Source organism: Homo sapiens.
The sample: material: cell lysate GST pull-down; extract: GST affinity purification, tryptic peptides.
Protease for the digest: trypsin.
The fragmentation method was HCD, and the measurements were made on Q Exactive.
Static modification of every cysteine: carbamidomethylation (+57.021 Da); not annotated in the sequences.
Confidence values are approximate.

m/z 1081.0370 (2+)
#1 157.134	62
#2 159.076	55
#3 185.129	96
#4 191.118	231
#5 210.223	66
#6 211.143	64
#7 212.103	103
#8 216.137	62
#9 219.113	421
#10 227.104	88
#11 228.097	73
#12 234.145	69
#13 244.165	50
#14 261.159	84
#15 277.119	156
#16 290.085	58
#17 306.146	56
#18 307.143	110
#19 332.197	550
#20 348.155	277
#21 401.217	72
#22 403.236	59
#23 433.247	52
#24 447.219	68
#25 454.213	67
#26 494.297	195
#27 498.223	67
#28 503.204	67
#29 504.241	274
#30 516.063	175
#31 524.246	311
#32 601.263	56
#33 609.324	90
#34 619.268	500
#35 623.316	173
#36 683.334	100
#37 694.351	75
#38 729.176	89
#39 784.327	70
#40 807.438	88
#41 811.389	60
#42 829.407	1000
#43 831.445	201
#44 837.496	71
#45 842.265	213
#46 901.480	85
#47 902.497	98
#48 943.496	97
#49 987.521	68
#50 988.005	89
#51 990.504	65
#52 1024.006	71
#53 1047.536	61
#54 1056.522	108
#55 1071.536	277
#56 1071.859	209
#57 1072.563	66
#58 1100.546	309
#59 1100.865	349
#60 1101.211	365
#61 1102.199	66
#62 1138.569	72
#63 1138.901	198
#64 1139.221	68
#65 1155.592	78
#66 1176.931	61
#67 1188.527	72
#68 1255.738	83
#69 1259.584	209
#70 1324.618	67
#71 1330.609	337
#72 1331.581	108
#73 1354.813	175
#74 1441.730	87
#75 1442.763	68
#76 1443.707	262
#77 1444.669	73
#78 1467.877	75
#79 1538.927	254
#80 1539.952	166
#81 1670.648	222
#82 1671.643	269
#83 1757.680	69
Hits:
  FEALEKIAAYLQSDQFCK [firm]
Monoisotopic mass: 2160.0561 Da
Peak assignments:
y(2)	307.143
y(3)	454.213
y(6)	784.327
y(9)	1188.527
y(10)	1259.584
y(11)	1330.609
y(12)	1443.707
b(2)	277.119
b(3)	348.155
b(8)	902.497